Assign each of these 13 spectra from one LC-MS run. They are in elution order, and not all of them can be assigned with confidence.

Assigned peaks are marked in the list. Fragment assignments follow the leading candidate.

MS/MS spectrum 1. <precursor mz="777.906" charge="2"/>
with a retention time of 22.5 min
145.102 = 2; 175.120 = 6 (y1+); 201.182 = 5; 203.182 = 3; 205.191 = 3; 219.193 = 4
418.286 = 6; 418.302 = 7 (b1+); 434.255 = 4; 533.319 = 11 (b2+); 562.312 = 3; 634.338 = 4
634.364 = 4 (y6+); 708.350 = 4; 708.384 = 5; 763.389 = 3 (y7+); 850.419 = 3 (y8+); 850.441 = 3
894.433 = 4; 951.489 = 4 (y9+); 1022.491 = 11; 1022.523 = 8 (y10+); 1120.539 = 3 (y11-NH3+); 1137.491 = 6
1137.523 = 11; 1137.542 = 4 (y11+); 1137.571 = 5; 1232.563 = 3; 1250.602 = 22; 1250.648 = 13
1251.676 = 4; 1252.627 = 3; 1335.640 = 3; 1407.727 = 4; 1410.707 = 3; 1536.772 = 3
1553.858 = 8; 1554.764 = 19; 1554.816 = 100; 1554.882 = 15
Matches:
- [iTRAQ8plex]-IDATSESTLASR, 0.90

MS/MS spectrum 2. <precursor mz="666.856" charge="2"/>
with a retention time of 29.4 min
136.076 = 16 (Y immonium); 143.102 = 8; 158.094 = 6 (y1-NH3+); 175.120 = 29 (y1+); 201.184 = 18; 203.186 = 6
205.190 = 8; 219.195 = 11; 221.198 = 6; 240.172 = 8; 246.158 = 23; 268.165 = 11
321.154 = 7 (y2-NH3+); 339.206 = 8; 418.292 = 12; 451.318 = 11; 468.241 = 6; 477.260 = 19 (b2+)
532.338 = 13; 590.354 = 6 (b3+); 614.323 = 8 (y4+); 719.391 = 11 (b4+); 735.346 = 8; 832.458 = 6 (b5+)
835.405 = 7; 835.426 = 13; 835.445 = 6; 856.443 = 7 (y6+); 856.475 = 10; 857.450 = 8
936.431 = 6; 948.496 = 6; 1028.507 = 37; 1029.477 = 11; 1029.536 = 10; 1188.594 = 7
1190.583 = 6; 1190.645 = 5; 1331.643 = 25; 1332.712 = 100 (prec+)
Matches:
- [iTRAQ8plex]-GDLELYYR, 0.99

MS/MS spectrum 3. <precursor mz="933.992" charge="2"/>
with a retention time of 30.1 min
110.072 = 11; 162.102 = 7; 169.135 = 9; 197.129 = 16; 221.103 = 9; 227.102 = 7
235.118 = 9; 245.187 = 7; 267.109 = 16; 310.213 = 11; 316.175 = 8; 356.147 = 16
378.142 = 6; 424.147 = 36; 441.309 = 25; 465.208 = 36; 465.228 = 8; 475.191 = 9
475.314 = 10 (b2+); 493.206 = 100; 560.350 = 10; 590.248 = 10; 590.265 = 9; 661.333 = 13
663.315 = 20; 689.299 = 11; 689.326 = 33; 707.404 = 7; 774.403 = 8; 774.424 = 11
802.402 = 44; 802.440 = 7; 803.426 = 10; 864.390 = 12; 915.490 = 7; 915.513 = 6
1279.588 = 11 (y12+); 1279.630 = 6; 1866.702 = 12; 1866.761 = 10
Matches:
- [iTRAQ8plex]-AVLPEGQDVTSGFSR, 0.60

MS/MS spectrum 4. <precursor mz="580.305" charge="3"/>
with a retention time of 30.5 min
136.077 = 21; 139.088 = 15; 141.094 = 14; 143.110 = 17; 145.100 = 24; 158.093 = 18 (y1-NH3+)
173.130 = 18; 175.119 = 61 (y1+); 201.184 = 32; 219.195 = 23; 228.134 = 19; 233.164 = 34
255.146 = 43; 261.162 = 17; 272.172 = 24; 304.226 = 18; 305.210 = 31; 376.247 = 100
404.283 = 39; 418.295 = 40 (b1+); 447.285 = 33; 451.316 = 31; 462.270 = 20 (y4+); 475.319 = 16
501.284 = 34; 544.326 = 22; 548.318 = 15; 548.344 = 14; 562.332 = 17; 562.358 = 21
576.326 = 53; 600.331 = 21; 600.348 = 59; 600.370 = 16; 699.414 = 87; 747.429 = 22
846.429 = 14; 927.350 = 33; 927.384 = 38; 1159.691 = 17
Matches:
- [iTRAQ8plex]-ILDDSDSNLSVTR, 0.90

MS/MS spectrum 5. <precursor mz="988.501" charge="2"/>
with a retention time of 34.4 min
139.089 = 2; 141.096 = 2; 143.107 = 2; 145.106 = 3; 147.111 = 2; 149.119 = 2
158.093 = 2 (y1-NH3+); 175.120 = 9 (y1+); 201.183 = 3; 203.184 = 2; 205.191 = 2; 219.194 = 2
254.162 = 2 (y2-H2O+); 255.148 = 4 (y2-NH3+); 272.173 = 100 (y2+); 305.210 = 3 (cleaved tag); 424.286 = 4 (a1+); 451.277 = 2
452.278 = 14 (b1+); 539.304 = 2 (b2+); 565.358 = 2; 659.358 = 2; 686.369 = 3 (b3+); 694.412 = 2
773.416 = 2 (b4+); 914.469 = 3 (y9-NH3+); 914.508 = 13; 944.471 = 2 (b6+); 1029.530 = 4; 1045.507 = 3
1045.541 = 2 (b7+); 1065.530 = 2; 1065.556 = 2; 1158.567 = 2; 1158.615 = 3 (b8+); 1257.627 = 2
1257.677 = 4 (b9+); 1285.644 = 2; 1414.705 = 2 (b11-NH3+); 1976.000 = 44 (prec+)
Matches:
- [iTRAQ8plex]-FSFSGNTLVSSSADPR, 0.99

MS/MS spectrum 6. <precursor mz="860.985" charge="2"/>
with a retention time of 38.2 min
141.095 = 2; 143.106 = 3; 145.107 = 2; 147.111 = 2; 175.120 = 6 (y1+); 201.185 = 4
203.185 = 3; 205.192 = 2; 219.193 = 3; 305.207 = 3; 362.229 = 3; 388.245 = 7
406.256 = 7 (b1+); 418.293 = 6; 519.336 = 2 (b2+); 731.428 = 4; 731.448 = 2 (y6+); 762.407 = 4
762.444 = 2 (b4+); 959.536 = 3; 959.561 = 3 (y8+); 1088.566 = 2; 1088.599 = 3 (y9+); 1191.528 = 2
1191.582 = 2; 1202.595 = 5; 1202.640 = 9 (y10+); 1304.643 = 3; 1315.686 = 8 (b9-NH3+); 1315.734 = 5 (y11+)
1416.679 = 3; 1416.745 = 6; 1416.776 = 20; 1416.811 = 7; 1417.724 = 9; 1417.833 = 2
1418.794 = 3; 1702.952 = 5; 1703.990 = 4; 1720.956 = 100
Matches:
- [iTRAQ8plex]-TINEVETQILTR, 0.99

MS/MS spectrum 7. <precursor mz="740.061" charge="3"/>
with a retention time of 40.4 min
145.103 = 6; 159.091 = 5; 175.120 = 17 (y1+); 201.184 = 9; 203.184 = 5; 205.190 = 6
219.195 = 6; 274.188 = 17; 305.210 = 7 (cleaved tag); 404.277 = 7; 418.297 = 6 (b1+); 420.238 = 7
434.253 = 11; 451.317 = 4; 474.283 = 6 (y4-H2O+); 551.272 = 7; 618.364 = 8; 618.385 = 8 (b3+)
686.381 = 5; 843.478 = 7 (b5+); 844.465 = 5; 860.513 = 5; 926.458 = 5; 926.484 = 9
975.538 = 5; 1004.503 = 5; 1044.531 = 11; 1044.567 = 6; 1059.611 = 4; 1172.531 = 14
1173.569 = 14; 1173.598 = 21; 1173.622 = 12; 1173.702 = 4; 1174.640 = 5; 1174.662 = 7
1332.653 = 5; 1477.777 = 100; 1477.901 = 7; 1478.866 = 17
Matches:
- [iTRAQ8plex]-LAEPQLQDQNDLGLFGR, 0.75
- [iTRAQ8plex]-LQATERGDAQQRLGQSR, 0.05
The fragments do not clearly separate these candidates.

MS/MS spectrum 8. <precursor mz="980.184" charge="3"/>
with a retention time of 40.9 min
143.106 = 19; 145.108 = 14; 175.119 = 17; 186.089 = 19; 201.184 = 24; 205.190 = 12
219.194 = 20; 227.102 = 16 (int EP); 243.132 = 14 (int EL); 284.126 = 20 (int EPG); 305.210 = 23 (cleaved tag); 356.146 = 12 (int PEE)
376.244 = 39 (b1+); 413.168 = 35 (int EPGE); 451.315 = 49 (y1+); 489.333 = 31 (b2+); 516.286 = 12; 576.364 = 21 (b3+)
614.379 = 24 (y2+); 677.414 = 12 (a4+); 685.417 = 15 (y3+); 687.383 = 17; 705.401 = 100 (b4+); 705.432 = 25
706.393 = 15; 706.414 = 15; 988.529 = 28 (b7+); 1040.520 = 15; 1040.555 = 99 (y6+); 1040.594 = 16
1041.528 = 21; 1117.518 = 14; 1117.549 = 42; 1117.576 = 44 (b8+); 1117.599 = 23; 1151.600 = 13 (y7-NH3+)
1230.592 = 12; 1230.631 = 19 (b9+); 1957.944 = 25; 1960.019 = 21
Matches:
- [iTRAQ8plex]-ALSEPGEELEGQILQPEEAYK[iTRAQ8plex], 0.99

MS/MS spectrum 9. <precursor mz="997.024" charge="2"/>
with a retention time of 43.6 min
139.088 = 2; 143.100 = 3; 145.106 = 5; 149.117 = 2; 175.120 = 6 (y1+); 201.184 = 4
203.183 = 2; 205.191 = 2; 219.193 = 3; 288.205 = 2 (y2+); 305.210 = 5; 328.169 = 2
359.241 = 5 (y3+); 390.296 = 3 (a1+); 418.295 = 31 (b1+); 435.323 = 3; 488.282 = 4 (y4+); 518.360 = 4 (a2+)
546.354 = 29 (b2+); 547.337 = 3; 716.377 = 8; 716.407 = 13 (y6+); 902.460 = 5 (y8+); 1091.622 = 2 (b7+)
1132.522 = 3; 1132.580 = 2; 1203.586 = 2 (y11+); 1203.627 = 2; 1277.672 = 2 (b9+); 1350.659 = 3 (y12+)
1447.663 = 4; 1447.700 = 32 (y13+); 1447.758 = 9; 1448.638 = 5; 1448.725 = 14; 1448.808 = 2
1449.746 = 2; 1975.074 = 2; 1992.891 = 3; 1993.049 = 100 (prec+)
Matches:
- [iTRAQ8plex]-LQPFATEADVEEALR, 0.99

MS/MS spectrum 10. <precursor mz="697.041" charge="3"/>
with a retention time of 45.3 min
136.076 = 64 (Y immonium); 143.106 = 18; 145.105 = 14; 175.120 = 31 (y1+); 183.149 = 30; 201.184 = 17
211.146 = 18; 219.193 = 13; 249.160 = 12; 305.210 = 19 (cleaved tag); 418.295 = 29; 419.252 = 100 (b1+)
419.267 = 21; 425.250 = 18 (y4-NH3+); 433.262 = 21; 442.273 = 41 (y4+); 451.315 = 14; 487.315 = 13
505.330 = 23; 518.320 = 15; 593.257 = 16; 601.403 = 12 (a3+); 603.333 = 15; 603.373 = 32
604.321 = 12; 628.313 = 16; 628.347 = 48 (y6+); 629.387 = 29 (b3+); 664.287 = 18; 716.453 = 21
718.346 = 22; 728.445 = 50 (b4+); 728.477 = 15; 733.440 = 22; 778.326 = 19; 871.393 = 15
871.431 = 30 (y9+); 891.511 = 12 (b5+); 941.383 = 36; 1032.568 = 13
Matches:
- [iTRAQ8plex]-NPLVYLDVGADGEPLGR, 0.90

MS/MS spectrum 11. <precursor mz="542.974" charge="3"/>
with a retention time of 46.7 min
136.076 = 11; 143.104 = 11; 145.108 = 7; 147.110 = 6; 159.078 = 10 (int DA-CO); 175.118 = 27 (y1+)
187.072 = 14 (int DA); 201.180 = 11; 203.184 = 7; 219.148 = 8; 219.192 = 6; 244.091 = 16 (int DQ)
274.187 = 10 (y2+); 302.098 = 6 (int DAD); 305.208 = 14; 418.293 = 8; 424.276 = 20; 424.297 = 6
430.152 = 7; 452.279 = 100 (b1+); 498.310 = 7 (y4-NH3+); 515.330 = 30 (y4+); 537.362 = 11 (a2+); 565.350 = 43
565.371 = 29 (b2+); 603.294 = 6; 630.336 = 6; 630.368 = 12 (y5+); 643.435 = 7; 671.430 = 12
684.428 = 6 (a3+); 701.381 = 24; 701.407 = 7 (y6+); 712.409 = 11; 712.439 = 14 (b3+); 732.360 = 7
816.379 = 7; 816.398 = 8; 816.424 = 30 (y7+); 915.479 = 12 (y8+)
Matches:
- [iTRAQ8plex]-FLFVDADQIVR, 0.99

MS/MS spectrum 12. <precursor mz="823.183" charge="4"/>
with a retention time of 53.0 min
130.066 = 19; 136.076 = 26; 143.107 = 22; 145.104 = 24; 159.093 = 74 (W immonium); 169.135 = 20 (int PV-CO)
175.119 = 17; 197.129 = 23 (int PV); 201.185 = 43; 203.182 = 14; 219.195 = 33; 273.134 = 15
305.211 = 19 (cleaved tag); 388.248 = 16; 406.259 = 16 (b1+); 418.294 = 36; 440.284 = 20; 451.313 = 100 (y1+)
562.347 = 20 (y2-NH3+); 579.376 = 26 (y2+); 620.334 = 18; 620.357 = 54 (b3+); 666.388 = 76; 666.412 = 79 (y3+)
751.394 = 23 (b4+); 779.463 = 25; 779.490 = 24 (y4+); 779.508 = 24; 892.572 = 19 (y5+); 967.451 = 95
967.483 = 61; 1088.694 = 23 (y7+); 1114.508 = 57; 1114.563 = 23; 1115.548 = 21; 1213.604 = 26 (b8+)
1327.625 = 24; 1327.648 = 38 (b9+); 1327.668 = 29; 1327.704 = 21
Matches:
- [iTRAQ8plex]-TVDMTDFVNWATSLNDSPVLISQK[iTRAQ8plex], 0.99

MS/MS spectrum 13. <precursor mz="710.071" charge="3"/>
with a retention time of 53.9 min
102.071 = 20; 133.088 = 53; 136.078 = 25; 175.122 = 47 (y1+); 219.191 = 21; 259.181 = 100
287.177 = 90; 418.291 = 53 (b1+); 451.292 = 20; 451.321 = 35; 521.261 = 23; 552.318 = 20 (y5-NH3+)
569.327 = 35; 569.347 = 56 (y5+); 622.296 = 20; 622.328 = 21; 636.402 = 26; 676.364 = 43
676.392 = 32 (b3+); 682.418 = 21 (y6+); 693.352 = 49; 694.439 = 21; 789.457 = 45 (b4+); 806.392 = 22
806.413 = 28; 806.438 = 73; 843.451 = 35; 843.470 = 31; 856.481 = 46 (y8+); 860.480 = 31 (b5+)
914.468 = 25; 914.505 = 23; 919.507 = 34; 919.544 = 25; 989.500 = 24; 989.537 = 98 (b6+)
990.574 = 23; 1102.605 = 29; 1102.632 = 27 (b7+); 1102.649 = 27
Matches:
- [iTRAQ8plex]-LEEIAELVASSLPSPLR, 0.99

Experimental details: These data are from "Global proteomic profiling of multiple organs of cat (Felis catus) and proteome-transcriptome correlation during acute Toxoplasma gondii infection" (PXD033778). Sample source (organism): Felis catus. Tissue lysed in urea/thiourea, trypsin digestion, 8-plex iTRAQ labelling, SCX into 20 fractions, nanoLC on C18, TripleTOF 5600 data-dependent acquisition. Sample details: time: 7 days post-infection. The proteins had been digested by trypsin. Spectra were acquired on TripleTOF 5600.